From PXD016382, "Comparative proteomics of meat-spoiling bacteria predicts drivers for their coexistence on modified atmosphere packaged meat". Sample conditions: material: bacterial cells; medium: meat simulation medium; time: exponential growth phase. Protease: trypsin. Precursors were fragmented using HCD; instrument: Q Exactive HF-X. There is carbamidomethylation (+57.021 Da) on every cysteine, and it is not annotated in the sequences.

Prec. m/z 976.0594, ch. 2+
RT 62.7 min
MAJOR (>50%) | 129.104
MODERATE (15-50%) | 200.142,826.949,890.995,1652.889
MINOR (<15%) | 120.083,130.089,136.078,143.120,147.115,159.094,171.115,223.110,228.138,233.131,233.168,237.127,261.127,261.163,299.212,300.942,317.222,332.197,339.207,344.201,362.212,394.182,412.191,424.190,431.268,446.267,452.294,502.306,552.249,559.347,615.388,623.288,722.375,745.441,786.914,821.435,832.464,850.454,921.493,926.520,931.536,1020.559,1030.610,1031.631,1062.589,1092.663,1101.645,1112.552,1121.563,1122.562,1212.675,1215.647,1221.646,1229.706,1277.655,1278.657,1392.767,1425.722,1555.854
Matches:
- VAKPYYQAVVSWLEGIK (prob. 0.90)
PTMs: none; Molecular formula: C94H143N21O24; Calculated monoisotopic mass: 1950.0615 Da; Precursor mass error: +21.9 ppm; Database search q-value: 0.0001; Source protein: M24 family metallopeptidase (RAK27_07150, A0AAW9JS46); Protein's organism: Carnobacterium maltaromaticum; Observed mass: 1950.104 Da
Marked peaks: 147.12 (y1) | 317.22 (y3) | 446.27 (y4) | 559.35 (y5) | 745.44 (y6) | 832.46 (y7) | 931.54 (y8) | 1030.61 (y9) | 1101.65 (y10) | 1229.71 (y11) | 1392.77 (y12) | 1652.89 (y14) | 826.95 (y14^2+) | 891.00 (y15^2+) | 926.52 (y16^2+) | 171.12 (b2) | 299.21 (b3) | 850.45 (b7) | 921.49 (b8) | 1020.56 (b9) | 129.10 (y1-18) | 130.09 (y1-17) | 1212.68 (y11-17) | 143.12 (a2) | 200.14 (internal AK) | 233.13 (internal PY-28) | 261.13 (internal PY) | 424.19 (internal PYY) | 552.25 (internal PYYQ) | 623.29 (internal PYYQA) | 136.08 (imm(Y)) | 159.09 (imm(W))